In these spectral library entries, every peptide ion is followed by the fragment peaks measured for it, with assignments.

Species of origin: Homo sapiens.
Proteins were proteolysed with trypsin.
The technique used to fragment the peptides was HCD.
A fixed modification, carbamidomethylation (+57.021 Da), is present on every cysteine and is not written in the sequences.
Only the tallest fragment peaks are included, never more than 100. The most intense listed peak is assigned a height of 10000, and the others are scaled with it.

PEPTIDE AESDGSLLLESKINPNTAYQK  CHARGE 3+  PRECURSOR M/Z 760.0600
mz[126.694] = 414
mz[129.103] = 2177 [y1-H2O]
mz[136.076] = 530 [imm Y]
mz[147.113] = 389 [y1]
mz[150.377] = 396
mz[155.082] = 2334
mz[173.092] = 10000 [a2]
mz[175.119] = 1758
mz[199.181] = 484 [int(LL-CO)]
mz[201.088] = 7402 [b2]
mz[201.514] = 327
mz[203.065] = 340 [int(SD)]
mz[205.703] = 409
mz[216.134] = 512 [int(SK)]
mz[227.175] = 850 [int(LL)]
mz[240.134] = 635
mz[253.093] = 2411
mz[257.161] = 511 [y2-H2O]
mz[258.144] = 2037 [y2-NH3]
mz[275.171] = 1731 [y2]
mz[288.120] = 591 [b3]
mz[296.439] = 413
mz[299.064] = 601
mz[326.113] = 543
mz[329.108] = 833
mz[385.972] = 495
mz[427.164] = 2131
mz[438.234] = 1866 [y3]
mz[442.190] = 539
mz[447.228] = 532
mz[468.733] = 451
mz[471.207] = 505
mz[509.274] = 781 [y4]
mz[540.243] = 650
mz[555.278] = 858
mz[571.348] = 914
mz[582.320] = 755
mz[632.336] = 634 [y11++]
mz[632.841] = 685 [y11++ 13C]
mz[651.349] = 608
mz[655.271] = 1010
mz[675.195] = 548
mz[696.857] = 1840 [y12++]
mz[703.337] = 788
mz[748.718] = 746
mz[753.406] = 4485 [y13++]
mz[754.332] = 756
mz[809.944] = 3442 [y14++]
mz[821.416] = 6699 [y7]
mz[866.487] = 2812 [y15++]
mz[910.009] = 908 [y16++]
mz[928.151] = 564
mz[935.461] = 4324 [y8]
mz[938.513] = 4089 [y17++]
mz[977.518] = 604
mz[996.020] = 687 [y18++]
mz[996.535] = 2085
mz[1030.540] = 1934 [y9-H2O]
mz[1039.542] = 7100 [y19++]
mz[1048.549] = 2537 [y9]
mz[1051.558] = 632
mz[1140.572] = 2000
mz[1263.679] = 1830 [y11]
mz[1268.633] = 1108
mz[1301.982] = 619
mz[1392.714] = 883 [y12]
mz[1506.795] = 903
Confidence: almost certain, 99%

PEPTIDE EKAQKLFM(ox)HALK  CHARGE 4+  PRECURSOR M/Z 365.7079
mz[120.081] = 3093 [imm F]
mz[129.102] = 10000 [y1-H2O]
mz[130.086] = 2827 [y1-NH3]
mz[136.062] = 4722
mz[147.113] = 3342 [y1]
mz[157.134] = 769
mz[166.050] = 244
mz[178.134] = 310
mz[183.076] = 408
mz[195.113] = 1185
mz[197.166] = 269
mz[200.103] = 739
mz[203.119] = 259
mz[209.104] = 1177
mz[214.086] = 436
mz[222.124] = 1821
mz[223.108] = 1190
mz[223.155] = 1672
mz[228.135] = 292
mz[231.113] = 319
mz[233.164] = 1442
mz[234.650] = 1257 [y4++]
mz[239.149] = 353
mz[240.134] = 4866 [b2-H2O]
mz[251.150] = 715
mz[258.150] = 254
mz[260.197] = 1343 [y2]
mz[261.161] = 251
mz[273.108] = 285
mz[275.653] = 1886
mz[292.139] = 410
mz[293.160] = 1942
mz[301.104] = 1425
mz[304.177] = 738
mz[311.171] = 2483 [b3-H2O]
mz[313.691] = 276
mz[322.187] = 326 [int(HAL)]
mz[326.711] = 909
mz[328.198] = 1108 [int(KAQ)]
mz[331.233] = 2194 [y3]
mz[332.194] = 418
mz[334.856] = 297
mz[335.527] = 269
mz[338.700] = 259
mz[340.199] = 242
mz[340.531] = 942
mz[340.708] = 736 [b6-H2O++]
mz[340.949] = 2017
mz[341.199] = 1934 [b6-NH3++]
mz[345.205] = 3933
mz[345.455] = 4287
mz[348.069] = 709
mz[349.703] = 1070 [y6-CH4SO++]
mz[349.865] = 366
mz[350.203] = 1177
mz[351.166] = 321
mz[356.187] = 754
mz[357.196] = 336
mz[357.451] = 280
mz[361.204] = 1406 [parent-H2O++++]
mz[361.456] = 428 [parent-H2O++++ 13C]
mz[361.865] = 782
mz[362.198] = 869
mz[368.550] = 353
mz[368.886] = 361
mz[371.191] = 246
mz[374.555] = 674
mz[375.716] = 1123
mz[380.231] = 320
mz[380.562] = 793
mz[381.701] = 978 [y6++]
mz[384.134] = 254
mz[391.733] = 700
mz[400.247] = 627
mz[404.190] = 294
mz[406.242] = 809 [y7-CH4SO++]
mz[417.579] = 333
mz[422.102] = 973
mz[422.204] = 314
mz[438.240] = 251 [y7++]
mz[439.221] = 402
mz[441.283] = 393 [int(AQKL)]
mz[456.260] = 357
mz[468.290] = 2028 [y4]
mz[470.292] = 371
mz[500.285] = 1820
mz[502.788] = 282
mz[510.292] = 337
mz[524.293] = 337
mz[551.329] = 1407 [y5-CH4SO]
mz[556.792] = 244
mz[557.294] = 266
mz[559.807] = 401
mz[613.367] = 1238
mz[615.328] = 721 [y5]
mz[616.289] = 297
mz[680.401] = 244
mz[698.395] = 1284 [y6-CH4SO]
mz[699.407] = 289
mz[762.397] = 284 [y6]
Confidence: almost certain, 99%

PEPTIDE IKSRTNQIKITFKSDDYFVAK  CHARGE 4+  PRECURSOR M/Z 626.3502
mz[120.081] = 2442 [imm F]
mz[129.093] = 376
mz[129.102] = 10000 [y1-H2O]
mz[130.086] = 2111 [y1-NH3]
mz[136.076] = 1250 [imm Y]
mz[143.118] = 452
mz[147.113] = 3353 [y1]
mz[175.119] = 378
mz[201.124] = 478 [y2-NH3]
mz[218.150] = 2168 [y2]
mz[219.117] = 1104
mz[243.135] = 408
mz[255.146] = 1577
mz[260.140] = 931
mz[272.173] = 362
mz[276.171] = 772 [int(FK)]
mz[294.181] = 2253
mz[317.220] = 311 [y3]
mz[361.155] = 331
mz[406.227] = 807 [b7-NH3++]
mz[414.739] = 885 [b7++]
mz[457.284] = 820
mz[464.289] = 376 [y4]
mz[471.281] = 993 [b8++]
mz[494.264] = 463
mz[496.992] = 384
mz[498.215] = 313
mz[498.342] = 1248
mz[503.265] = 454
mz[507.971] = 325
mz[520.322] = 886 [b13+++]
mz[520.989] = 377
mz[535.330] = 1108 [b9++]
mz[536.766] = 368 [y9++]
mz[537.656] = 374
mz[559.287] = 340
mz[581.302] = 346
mz[587.675] = 930 [b15+++]
mz[588.012] = 1123 [b15+++ 13C]
mz[591.877] = 960 [b10++]
mz[593.826] = 360
mz[594.316] = 3632
mz[598.331] = 1059
mz[609.375] = 1642
mz[617.309] = 324
mz[617.824] = 458
mz[618.303] = 404
mz[621.328] = 1340
mz[621.852] = 451 [parent-H2O++++]
mz[622.100] = 1213 [parent-NH3++++]
mz[622.343] = 1554
mz[622.598] = 1401
mz[628.359] = 434
mz[636.850] = 329
mz[642.897] = 319
mz[652.594] = 790
mz[652.851] = 464
mz[659.383] = 854
mz[660.826] = 465 [y11++]
mz[671.380] = 812
mz[680.374] = 882 [b17+++]
mz[681.045] = 319
mz[715.932] = 875 [b12++]
mz[717.375] = 807 [y12++]
mz[717.875] = 915 [y12++ 13C]
mz[720.066] = 428
mz[720.393] = 1954
mz[723.935] = 379
mz[729.394] = 892 [b18+++]
mz[742.380] = 1334 [y6]
mz[748.737] = 820
mz[749.398] = 329
mz[753.414] = 1132
mz[754.405] = 3205 [y19+++]
mz[764.393] = 488
mz[778.422] = 1129
mz[779.979] = 479 [b13++]
mz[781.424] = 727 [y13++]
mz[781.918] = 775
mz[792.095] = 455
mz[797.095] = 1962 [y20+++]
mz[798.110] = 873
mz[802.435] = 1657
mz[828.471] = 1186 [b7]
mz[829.406] = 369
mz[834.426] = 463
mz[839.419] = 380
mz[857.407] = 1256 [y7]
mz[869.453] = 337
mz[891.466] = 415
mz[894.454] = 461
mz[913.562] = 440 [a8]
mz[941.557] = 1323 [b8]
mz[944.434] = 3256 [y8]
mz[958.447] = 1317
mz[1005.518] = 1077
mz[1006.508] = 367
mz[1072.527] = 392 [y9]
mz[1093.584] = 351 [b18++]
mz[1094.090] = 803 [b18++ 13C]
Confidence: almost certain, 99%